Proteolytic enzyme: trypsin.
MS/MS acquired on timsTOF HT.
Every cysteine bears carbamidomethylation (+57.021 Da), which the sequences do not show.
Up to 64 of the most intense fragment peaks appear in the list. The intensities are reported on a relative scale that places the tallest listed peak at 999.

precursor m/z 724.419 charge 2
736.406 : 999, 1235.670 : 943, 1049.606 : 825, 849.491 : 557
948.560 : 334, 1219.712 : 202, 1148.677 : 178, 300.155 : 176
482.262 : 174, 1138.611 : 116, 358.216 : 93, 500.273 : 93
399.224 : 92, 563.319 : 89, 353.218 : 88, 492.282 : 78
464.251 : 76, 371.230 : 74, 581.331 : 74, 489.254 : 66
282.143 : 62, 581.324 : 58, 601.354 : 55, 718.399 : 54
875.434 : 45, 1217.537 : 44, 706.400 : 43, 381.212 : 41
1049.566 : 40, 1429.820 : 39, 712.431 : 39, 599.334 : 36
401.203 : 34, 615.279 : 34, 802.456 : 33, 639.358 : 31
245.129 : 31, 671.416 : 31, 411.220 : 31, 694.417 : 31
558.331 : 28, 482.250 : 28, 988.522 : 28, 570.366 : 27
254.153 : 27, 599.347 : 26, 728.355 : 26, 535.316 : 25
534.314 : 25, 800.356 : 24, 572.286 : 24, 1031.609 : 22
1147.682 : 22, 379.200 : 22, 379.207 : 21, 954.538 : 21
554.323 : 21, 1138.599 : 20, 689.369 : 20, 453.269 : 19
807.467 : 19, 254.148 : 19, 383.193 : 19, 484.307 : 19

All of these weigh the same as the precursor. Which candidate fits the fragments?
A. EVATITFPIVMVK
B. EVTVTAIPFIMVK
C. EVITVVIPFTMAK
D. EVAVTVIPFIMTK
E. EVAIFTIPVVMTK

D, which is EVAVTVIPFIMTK. Looking at matched b and y ions, we get 4 for A, 1 for B, 1 for C, 14 for D and 4 for E.

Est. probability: 99%
Explained peaks: internal-PF 245.129, b3-H2O 282.143, b3 300.155, internal-IPF 358.216, a4 371.230, y3 379.200, b4-H2O 381.212, b4 399.224, b5-H2O 482.262, internal-PFIM 489.254, y4 492.282, b5 500.273, b6-H2O 581.331, b6 599.334, y11-H2O²⁺ 601.354, y5 639.358, b7-H2O 694.417, b7 712.431, y6-H2O 718.399, y6 736.406, y7 849.491, y8 948.560, y9-H2O 1031.609, y9 1049.606, y10 1148.677, y11 1219.712